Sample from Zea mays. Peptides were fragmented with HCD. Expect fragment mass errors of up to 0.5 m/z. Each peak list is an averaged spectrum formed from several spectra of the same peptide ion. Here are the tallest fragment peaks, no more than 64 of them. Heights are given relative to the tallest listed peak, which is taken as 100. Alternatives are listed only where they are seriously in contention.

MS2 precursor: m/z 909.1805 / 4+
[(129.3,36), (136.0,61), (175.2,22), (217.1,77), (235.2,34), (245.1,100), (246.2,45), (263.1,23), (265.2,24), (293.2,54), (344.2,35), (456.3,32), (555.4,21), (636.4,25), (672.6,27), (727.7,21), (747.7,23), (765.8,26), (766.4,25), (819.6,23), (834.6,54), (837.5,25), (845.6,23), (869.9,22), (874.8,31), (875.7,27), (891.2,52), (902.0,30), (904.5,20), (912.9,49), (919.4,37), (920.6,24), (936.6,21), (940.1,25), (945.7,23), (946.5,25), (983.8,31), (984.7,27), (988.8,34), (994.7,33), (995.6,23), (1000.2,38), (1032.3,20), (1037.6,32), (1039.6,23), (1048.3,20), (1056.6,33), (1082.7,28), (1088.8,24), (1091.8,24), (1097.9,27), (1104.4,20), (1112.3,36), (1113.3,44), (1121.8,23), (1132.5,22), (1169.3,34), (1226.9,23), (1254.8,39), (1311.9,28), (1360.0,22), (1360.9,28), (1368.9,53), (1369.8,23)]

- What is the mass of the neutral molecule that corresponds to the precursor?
  3632.693 Da = 4 × (m/z − 1.00728).

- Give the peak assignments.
  136.0 → immonium Y
175.2 → y(1)
217.1 → a(2)
245.1 → b(2)
344.2 → b(3)
636.4 → y(11)^2+ or b(5)
834.6 → y(15)^2+
874.8 → y(23)^3+
891.2 → y(16)^2+
912.9 → y(24)^3+
919.4 → y(8)
920.6 → y(8) M+1
983.8 → y(17)^2+ or b(16)^2+
1000.2 → y(26)^3+
1048.3 → y(18)^2+
1056.6 → y(9)
1112.3 → y(19)^2+
1169.3 → y(20)^2+
1254.8 → y(22)^2+
1311.9 → y(23)^2+
1368.9 → y(24)^2+

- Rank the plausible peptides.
  * MLVYEYVNNGNLEQWLHGAMSQHGSLTWEAR, 99%

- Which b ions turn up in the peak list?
  b2 and b3.